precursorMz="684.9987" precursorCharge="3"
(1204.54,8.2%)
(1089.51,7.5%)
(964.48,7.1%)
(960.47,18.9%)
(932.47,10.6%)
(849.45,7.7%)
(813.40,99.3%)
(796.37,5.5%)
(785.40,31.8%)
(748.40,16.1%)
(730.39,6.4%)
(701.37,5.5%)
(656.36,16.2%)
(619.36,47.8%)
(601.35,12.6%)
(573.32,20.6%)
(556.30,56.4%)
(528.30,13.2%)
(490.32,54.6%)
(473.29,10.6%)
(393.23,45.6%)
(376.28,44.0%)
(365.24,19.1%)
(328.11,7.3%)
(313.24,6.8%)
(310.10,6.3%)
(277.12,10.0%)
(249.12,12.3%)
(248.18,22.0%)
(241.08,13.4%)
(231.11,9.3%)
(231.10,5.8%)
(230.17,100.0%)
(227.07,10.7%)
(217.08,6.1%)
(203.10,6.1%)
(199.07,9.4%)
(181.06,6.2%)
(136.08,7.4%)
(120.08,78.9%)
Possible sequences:
1. (tmt)-YYQEFEDTEENK(tmt) (secure, 99%)
Molecular formula: C86[13C]8H135N17[15N]2O32
Theoretical neutral mass: 2051.9730 Da
Error: +0.6 ppm
Intensity explained: 88%
Taxon: Rattus norvegicus
Neutral mass: 2051.974 Da
Order not fixed by the main ion series: Q3-E4
Fragment annotation: 120.08 [immonium F], 136.08 [immonium Y], 199.07 [int DT-H2O], 203.10 [int TE-CO], 217.08 [int DT], 230.17 [whole tag], 231.10 [int TE], 249.12 [int EF-CO], 277.12 [int EF], 365.24 [a(1)], 376.28 [y(1)], 393.23 [b(1)], 473.29 [y(2)-NH3], 490.32 [y(2)], 528.30 [a(2)], 556.30 [b(2)], 601.35 [y(3)-H2O], 619.36 [y(3)], 656.36 [a(3)], 730.39 [y(4)-H2O], 748.40 [y(4)], 785.40 [a(4)], 796.37 [b(4)-NH3], 813.40 [b(4)], 849.45 [y(5)], 932.47 [a(5)], 960.47 [b(5)], 964.48 [y(6)], 1089.51 [b(6)], 1204.54 [b(7)]

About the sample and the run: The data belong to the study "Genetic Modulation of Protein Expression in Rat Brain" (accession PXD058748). The sample originates from Rattus norvegicus. The sample: material: whole brain. Peptides were generated by digestion with trypsin. MS instrument: Orbitrap Fusion | fragmentation: HCD.